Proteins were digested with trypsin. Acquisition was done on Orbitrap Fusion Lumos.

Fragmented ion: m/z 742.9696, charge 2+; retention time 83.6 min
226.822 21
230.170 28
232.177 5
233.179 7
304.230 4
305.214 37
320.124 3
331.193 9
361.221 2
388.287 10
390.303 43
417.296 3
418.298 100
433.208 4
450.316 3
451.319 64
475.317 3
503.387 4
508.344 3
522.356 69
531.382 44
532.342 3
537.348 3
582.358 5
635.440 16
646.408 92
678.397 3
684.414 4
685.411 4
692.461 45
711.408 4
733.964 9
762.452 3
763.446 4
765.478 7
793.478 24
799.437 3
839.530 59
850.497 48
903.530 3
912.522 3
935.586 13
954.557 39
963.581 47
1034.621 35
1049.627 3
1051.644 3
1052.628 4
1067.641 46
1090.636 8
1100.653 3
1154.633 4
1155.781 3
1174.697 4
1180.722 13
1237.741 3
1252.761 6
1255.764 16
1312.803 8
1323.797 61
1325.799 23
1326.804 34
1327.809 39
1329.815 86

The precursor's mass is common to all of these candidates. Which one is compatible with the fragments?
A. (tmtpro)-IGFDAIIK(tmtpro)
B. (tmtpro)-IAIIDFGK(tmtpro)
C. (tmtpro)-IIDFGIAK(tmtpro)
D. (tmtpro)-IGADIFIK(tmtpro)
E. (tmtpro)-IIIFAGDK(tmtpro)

The answer is C. Matched b and y fragment ions: 5 for A, 5 for B, 14 for C, 5 for D and 6 for E.

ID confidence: 99%
Peak annotations:
mz,ion
305.214,tag ion
320.124,internal DFG
390.303,a1
418.298,b1
433.208,internal IDFG
451.319,y1
503.387,a2
522.356,y2
531.382,b2
635.440,y3
646.408,b3
692.461,y4
733.964,precursor-H2O++
765.478,a4
793.478,b4
839.530,y5
850.497,b5
935.586,a6
954.557,y6
963.581,b6
1034.621,b7
1049.627,y7-H2O
1067.641,y7